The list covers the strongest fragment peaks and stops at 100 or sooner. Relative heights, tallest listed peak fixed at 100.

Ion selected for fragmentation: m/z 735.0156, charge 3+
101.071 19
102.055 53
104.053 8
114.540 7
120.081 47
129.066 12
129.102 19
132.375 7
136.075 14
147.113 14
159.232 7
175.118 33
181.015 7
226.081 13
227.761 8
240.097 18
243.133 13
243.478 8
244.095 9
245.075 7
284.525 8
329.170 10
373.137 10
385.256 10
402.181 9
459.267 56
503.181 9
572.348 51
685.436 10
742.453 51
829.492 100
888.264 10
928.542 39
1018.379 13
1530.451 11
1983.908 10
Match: [+43.0058]-ENEMDENLEQVSGIIGNLR
Probability correct: 90%
Modified residues: carbamylation on the N-terminus | Formula: C89H147N27O36S | Calculated mass: 2202.0223 Da | Mass error: +1.2 ppm | Explained intensity: 66% | Bonds covered: 8 of 18 | Precursor neutral mass: 2202.025 Da
Fragment matches: 101.07 [immonium Q], 102.06 [immonium E], 104.05 [immonium M], 175.12 [y1], 226.08 [int(NE-H2O)], 243.13 [int(LE)], 244.10 [int(NE)], 245.08 [int(DE)], 459.27 [y4], 572.35 [y5], 685.44 [y6], 742.45 [y7], 829.49 [y8], 888.26 [b7-NH3], 928.54 [y9], 1018.38 [b8]

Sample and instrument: The biological source of the sample is Homo sapiens. Recorded for this sample: run type: fraction series; material: post-mortem brain tissue; clinical group: dementia; fraction: ERLIC fraction 18. The protease here was trypsin. The technique used to fragment the peptides was HCD.